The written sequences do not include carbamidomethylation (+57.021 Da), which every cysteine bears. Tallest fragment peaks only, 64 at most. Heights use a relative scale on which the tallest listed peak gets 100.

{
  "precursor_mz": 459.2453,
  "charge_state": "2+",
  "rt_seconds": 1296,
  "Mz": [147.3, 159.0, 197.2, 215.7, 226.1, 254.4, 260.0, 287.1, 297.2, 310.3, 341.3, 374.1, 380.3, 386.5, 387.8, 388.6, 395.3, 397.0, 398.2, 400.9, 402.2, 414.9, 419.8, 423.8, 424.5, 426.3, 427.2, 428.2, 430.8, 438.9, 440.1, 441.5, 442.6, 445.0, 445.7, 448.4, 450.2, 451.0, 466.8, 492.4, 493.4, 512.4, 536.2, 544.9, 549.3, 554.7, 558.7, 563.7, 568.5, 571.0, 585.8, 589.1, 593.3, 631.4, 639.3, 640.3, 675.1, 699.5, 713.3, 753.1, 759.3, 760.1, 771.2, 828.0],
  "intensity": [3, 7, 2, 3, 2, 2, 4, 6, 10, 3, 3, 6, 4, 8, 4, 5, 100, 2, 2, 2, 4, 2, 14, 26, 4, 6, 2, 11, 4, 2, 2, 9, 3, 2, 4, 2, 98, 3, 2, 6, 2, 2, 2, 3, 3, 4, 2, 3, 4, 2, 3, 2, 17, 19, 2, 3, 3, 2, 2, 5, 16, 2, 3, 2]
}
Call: GTGAGWQLK, confident, 99%
PTMs: none; Matched intensity: 31%; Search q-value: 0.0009; Protein's organism: Lactiplantibacillus plantarum; Measured neutral mass: 916.476 Da; Residues whose order the peaks leave open: G1-T2, G3-A4, G5-Q7
Marked peaks:
147.3 → y1
260.0 → y2
631.4 → y5
759.3 → y7
287.1 → b4
640.3 → b7-H2O
450.2 → p-H2O^2
760.1 → y7 13C

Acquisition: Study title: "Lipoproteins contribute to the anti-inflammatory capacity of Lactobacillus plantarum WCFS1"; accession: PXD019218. The sample comes from Lactiplantibacillus plantarum WCFS1. Experimental condition: strain: WCFS1; material: culture supernatant proteins; medium: chemically defined medium; extract: TCA precipitation, SDS-PAGE gel slices; genotype: lgt deletion mutant; fraction: gel slice 5. Proteins were proteolysed with trypsin. Instrument: LTQ Orbitrap; fragmentation: CID. Expect fragment mass errors of up to 0.5 m/z.